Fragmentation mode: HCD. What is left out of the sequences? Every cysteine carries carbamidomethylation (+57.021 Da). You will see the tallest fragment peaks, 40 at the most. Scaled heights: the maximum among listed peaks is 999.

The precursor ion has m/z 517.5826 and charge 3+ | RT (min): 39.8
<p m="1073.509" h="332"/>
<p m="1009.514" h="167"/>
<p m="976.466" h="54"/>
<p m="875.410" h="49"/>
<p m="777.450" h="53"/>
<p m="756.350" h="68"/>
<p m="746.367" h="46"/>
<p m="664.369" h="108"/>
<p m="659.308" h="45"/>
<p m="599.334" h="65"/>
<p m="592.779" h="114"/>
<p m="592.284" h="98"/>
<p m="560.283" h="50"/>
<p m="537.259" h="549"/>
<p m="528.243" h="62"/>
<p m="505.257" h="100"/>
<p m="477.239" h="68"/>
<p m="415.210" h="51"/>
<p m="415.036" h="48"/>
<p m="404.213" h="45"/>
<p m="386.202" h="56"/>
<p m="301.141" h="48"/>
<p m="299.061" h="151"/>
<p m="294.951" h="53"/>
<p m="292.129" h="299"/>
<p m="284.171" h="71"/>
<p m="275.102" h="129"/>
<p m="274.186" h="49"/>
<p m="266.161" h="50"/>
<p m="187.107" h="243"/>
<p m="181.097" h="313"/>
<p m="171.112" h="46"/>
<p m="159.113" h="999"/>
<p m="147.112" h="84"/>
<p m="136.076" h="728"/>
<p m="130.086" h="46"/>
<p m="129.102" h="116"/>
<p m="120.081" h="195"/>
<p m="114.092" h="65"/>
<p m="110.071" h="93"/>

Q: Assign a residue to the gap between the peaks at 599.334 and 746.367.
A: Spacing 147.033 -> methionine (M) with oxidation, residue mass 147.035.

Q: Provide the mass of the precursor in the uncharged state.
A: First m/z − 1.00728, then × 3: 1549.726 Da.

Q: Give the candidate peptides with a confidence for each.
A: SVYQPTEM(+15.99)ALMHK
Probability: 99%

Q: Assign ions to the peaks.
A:
- 110.071: imm H
- 129.102: y1-18
- 130.086: y1-17
- 136.076: imm Y
- 147.112: y1
- 159.113: a2
- 187.107: b2
- 266.161: y2-18
- 284.171: y2
- 292.129: int. YQ
- 415.210: y3
- 505.257: y9-64^2
- 537.259: y9^2
- 592.284: y10-18^2
- 592.779: y10-17^2
- 599.334: y5
- 659.308: b6-17
- 746.367: y6
- 875.410: y7
- 976.466: y8
- 1009.514: y9-64
- 1073.509: y9

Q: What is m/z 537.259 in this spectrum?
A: Ion y9^2 is the peak at m/z 537.259: the last 9 residues (PTEMALMHK), charge 2+.

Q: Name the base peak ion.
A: The m/z 159.113 peak is a2, meaning the first 2 residues (SV), charge 1+, minus CO.